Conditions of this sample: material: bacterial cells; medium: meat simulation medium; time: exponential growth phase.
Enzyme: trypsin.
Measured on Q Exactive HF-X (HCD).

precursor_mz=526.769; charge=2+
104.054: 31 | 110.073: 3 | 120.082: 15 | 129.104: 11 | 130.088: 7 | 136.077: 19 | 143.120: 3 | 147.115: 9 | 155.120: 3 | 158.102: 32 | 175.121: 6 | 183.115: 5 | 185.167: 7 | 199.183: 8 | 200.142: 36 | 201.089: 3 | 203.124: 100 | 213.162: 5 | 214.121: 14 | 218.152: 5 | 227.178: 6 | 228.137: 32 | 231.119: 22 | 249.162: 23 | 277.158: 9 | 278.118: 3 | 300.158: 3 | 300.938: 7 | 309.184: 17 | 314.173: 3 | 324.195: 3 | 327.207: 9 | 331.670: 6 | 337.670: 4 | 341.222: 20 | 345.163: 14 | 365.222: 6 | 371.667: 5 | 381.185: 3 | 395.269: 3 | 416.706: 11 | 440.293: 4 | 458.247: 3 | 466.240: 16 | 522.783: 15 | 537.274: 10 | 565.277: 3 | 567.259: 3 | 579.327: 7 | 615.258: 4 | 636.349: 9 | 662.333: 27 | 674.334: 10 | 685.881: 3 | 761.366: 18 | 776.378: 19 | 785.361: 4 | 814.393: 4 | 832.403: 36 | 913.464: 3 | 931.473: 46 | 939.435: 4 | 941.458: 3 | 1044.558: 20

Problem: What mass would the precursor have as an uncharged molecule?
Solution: Mass (neutral) 1051.523 Da, computed as (m/z − 1.00728) × 2.

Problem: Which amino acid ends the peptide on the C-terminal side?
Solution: Arginine, i.e. R.

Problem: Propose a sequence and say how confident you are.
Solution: LYNPFQDR (98%)

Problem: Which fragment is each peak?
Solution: 175.121 = y1+ | 565.277 = y4+ | 662.333 = y5+ | 331.670 = y5++ | 776.378 = y6+ | 939.435 = y7+ | 277.158 = b2+ | 249.162 = a2+ | 120.082 = F immonium | 136.077 = Y immonium

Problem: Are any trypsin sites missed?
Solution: Count: 0.

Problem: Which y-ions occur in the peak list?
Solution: y1, y4, y5, y6 and y7.